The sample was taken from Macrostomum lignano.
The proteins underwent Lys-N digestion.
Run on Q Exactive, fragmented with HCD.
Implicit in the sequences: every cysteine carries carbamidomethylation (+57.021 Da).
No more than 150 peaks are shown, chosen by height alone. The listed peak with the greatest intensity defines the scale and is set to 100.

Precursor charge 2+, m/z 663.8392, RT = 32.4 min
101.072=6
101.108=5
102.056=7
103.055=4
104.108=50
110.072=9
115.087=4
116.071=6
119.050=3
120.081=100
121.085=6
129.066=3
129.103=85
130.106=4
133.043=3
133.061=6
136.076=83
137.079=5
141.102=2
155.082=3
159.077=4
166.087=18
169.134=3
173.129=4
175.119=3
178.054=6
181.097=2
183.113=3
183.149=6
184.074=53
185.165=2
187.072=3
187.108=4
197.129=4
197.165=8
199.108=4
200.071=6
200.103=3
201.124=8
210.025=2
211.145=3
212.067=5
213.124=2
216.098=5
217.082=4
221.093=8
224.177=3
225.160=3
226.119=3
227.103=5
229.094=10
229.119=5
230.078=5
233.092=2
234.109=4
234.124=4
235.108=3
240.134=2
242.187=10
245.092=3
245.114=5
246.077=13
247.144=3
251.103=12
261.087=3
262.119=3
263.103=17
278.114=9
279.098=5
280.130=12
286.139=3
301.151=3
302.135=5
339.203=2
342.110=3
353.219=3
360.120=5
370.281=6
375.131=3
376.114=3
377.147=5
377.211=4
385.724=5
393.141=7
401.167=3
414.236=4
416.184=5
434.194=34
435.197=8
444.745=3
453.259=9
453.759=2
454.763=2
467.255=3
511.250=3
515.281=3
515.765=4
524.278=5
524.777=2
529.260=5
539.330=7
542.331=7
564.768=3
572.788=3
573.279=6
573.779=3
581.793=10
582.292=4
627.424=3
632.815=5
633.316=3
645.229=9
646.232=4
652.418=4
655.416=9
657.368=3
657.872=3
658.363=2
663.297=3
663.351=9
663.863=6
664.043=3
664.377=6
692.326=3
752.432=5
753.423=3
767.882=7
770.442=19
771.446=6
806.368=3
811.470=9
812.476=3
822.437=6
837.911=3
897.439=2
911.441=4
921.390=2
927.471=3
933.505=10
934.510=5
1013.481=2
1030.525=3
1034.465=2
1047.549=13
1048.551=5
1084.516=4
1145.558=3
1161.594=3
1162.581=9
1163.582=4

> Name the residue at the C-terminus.
The residue is phenylalanine (F).

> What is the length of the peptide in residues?
It contains 11 residues.

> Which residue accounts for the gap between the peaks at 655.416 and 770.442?
gap=115.026; residue=aspartate (D); residue mass=115.027

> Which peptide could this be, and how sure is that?
KLKGDLDYNNF, 99%

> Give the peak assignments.
101.108  a1
120.081  F immonium
121.085  F immonium 13C
136.076  Y immonium
137.079  Y immonium 13C
166.087  y1
224.177  b2-H2O
225.160  b2-NH3
242.187  b2
262.119  y2-H2O
263.103  y2-NH3
280.130  y2
286.139  GDL internal
301.151  KGD internal
370.281  b3
377.147  y3-NH3
377.211  b7-NH3++
385.724  b7++
393.141  DYN internal
401.167  GDLD internal
414.236  LKGD internal
467.255  b8++
515.765  b9-NH3++
524.278  b9++
524.777  b9++ 13C
542.331  b5
572.788  b10-NH3++
627.424  a6
655.416  b6
752.432  b7-H2O
753.423  b7-NH3
770.442  b7
771.446  b7 13C
933.505  b8
934.510  b8 13C
1030.525  b9-NH3
1047.549  b9
1048.551  b9 13C
1161.594  b10

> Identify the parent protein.
Tubulin polymerization-promoting protein family member 3 (A0A1I8GFU7), residues 465 to 475; the same sequence is also encoded elsewhere (other genes: 3).